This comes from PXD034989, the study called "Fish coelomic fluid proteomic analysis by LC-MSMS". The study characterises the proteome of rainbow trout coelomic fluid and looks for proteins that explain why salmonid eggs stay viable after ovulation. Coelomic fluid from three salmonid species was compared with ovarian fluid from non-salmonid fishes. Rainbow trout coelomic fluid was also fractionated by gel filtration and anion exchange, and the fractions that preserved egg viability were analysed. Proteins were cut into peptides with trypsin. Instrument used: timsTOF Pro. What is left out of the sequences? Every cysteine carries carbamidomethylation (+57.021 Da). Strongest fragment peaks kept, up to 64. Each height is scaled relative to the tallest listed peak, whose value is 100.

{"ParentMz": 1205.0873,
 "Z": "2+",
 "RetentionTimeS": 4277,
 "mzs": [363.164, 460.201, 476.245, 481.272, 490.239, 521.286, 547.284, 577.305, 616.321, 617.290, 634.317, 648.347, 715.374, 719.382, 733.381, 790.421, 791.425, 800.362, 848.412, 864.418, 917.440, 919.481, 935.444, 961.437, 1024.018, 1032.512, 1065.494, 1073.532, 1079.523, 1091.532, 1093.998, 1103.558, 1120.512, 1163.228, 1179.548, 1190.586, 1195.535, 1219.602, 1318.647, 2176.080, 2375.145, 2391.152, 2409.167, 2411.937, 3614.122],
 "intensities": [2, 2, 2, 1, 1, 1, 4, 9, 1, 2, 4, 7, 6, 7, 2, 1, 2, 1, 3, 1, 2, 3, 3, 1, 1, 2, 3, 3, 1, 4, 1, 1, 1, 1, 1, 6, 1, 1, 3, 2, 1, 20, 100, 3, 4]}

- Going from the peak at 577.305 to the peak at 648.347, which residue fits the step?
  gap=71.042; residue=alanine (A); residue mass=71.037

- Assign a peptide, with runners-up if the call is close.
  SFQLASVDSGVGASANGAAAAGPFTR 99%

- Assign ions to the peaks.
  2409.167 prec, 577.305 y5, 719.382 y7, 648.347 y6, 1190.586 y13, 715.374 b7-H2O, 1091.532 b11, 634.317 b6, 547.284 b5, 848.412 b8, 1318.647 y15, 1073.532 b11-H2O, 935.444 b9, 1032.512 y11, 476.245 b4, 733.381 b7, 917.440 b9-H2O, 363.164 b3, 617.290 b6-NH3, 1219.602 b13, 1079.523 y24-NH3^2, 790.421 y8, 1103.558 y12, 1024.018 y23^2

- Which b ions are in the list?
  b3, b4, b5, b6, b7, b8, b9, b11 and b13.

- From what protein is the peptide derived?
  chitinase (chi, A0A8K9Y5I8, Oncorhynchus mykiss), residues 343 to 368 (shared; other genes: 1).

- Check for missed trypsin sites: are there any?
  No site was missed.